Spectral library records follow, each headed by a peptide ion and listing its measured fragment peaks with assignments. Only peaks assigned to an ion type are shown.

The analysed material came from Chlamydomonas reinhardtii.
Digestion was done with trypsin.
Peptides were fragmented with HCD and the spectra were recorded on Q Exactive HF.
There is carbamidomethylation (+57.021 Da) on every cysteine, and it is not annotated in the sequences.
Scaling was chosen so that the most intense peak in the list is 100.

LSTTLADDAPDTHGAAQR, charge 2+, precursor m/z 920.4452
110.072 10 immonium H
175.119 18 y1
201.123 11 b2
284.162 16 b3-H2O
374.216 19 y3
385.207 53 b4-H2O
403.221 15 b4
502.268 29 y5
710.337 15 y14-H2O^2
740.378 57 y7
952.456 100 y9
1023.498 60 y10
1138.508 38 y11
1253.536 33 y12
1324.571 51 y13
Chance of being right: 0.99

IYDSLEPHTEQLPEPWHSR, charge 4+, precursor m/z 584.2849
101.071 5 immonium Q
110.072 10 immonium H
136.076 100 immonium Y
159.091 5 immonium W
173.129 9 internal SL-CO
175.072 5 internal DS-CO
175.119 9 y1
199.108 13 internal EP-CO
200.108 3 y3^2
201.124 6 internal SL
203.066 6 internal DS
227.103 15 internal EP
235.119 18 internal PH
249.160 51 a2
251.102 7 internal YD-CO
262.150 7 y2
277.155 8 b2
279.097 8 internal YD
341.674 24 y5^2
366.129 4 internal YDS
399.210 14 y3
454.721 7 y7^2
593.267 12 b10^2
665.313 5 y5-NH3
682.342 60 y5
706.352 9 internal PHTEQL
798.381 3 y13-H2O^2
798.886 4 y13-NH3^2
807.393 9 y13^2
811.387 7 y6
908.436 48 y7
1379.671 4 y11
Chance of being right: 0.99

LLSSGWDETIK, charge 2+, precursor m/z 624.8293
129.103 9 y1-H2O
147.113 12 y1
159.092 9 immonium W
199.181 100 a2
227.176 35 b2
490.285 13 y4
605.314 9 y5
848.411 14 y7
935.443 12 y8
1022.479 51 y9
Chance of being right: 0.99

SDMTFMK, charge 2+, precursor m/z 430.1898
104.053 100 immonium M
120.081 44 immonium F
129.102 64 y1-H2O
130.086 46 y1-NH3
147.113 100 y1
175.071 98 a2
203.066 74 b2
260.143 11 y2-H2O
278.154 90 y2
330.112 19 internal DMT-H2O
348.122 14 internal DMT
362.153 48 internal MTF-H2O
380.165 26 internal MTF
425.222 47 y3
508.257 7 y4-H2O
526.269 60 y4
639.299 9 y5-H2O
657.311 53 y5
772.336 15 y6
Chance of being right: 0.99